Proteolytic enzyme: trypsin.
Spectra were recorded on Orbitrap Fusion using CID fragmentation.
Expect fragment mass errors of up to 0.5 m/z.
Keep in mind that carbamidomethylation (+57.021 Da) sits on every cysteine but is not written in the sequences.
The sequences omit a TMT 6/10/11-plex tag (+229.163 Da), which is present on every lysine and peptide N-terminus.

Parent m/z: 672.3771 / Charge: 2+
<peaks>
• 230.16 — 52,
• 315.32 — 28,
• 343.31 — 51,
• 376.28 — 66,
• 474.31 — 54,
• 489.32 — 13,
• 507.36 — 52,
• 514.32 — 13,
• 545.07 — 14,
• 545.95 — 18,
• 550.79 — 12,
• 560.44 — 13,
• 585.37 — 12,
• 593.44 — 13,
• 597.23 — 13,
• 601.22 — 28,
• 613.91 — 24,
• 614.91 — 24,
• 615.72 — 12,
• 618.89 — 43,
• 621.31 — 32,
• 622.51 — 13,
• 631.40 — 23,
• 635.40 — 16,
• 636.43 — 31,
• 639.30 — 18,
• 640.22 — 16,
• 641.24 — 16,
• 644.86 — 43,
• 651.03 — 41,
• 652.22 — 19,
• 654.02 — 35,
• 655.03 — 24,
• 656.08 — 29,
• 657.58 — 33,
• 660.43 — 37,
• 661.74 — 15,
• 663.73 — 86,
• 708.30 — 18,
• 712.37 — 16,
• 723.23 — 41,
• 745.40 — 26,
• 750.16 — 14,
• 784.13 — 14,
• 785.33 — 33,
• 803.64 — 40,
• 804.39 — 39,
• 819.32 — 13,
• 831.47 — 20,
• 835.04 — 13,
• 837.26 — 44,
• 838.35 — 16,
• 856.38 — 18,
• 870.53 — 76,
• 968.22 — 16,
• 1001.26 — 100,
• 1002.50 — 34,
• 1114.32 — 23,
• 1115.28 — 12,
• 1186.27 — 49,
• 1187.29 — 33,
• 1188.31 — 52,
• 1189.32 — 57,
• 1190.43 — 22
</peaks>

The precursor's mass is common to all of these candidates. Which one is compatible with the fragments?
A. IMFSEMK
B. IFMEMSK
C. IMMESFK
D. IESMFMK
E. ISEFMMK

Option A, IMFSEMK.

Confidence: almost certain, 99%
Annotation:
* 315.32 = a1
* 343.31 = b1
* 376.28 = y1
* 474.31 = b2
* 489.32 = y2-H2O
* 507.36 = y2
* 593.44 = a3
* 621.31 = b3
* 622.51 = b3+i
* 636.43 = y3
* 663.73 = parent-H2O(2+)
* 708.30 = b4
* 723.23 = y4
* 819.32 = b5-H2O
* 837.26 = b5
* 838.35 = b5+i
* 870.53 = y5
* 1001.26 = y6